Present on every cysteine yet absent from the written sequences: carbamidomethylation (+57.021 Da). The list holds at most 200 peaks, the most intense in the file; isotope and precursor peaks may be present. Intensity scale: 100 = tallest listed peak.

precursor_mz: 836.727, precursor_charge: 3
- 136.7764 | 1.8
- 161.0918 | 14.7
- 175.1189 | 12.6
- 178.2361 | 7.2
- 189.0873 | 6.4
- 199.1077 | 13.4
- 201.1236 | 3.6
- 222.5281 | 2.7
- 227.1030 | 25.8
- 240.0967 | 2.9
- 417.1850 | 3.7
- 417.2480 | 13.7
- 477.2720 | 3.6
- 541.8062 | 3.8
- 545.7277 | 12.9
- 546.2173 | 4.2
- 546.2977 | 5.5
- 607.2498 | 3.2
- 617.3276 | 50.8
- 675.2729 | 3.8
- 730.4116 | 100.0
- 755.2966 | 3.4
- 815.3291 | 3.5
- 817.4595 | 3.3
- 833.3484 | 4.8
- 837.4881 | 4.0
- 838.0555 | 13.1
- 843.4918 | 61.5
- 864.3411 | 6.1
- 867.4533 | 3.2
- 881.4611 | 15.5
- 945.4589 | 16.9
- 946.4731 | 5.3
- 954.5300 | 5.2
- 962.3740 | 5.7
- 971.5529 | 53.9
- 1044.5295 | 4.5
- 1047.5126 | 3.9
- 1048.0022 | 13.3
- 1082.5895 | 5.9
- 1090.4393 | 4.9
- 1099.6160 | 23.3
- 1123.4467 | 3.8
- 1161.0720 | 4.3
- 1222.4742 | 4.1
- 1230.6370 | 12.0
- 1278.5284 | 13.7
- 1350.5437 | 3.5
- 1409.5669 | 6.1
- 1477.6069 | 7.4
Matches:
1) TSPEPEHQDEQMQQIIAELER	0.99
PTMs: none | Formula: C104H166N30O40S | Intensity explained: 70% | Bonds covered: 11 of 20 | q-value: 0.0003 | Order not fixed by the main ion series: T1-S2, P3-E4, P5-Q11, L19-E20
Matched peaks: 730.4116 -> y6 | 843.4918 -> y7 | 971.5529 -> y8 | 617.3276 -> y5 | 227.1030 -> internal PE | 1099.6160 -> y9 | 161.0918 -> a2 | 417.2480 -> y3 | 1278.5284 -> b11 | 199.1077 -> internal PE-CO | 175.1189 -> y1 | 189.0873 -> b2 | 1409.5669 -> b12 | 1082.5895 -> y9-NH3 | 546.2977 -> y4 | 954.5300 -> y8-NH3 | 833.3484 -> b14 2+ | 1047.5126 -> y17 2+ | 477.2720 -> y8-H2O 2+ | 607.2498 -> internal PEHQD

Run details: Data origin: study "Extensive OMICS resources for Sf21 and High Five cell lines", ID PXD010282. Organisms in this study: Spodoptera frugiperda and Trichoplusia ni. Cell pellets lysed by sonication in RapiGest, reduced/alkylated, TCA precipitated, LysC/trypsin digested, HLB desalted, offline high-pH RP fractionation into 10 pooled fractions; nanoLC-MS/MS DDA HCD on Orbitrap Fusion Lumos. Sample conditions: strain: High Five; material: cells; extract: tryptic peptides, high pH reversed-phase prefractionated; method: MaxQuant Andromeda peak list, HCD FTMS. The sample was digested using trypsin. Fragments with a clear isotope pattern were recalculated as singly charged ions.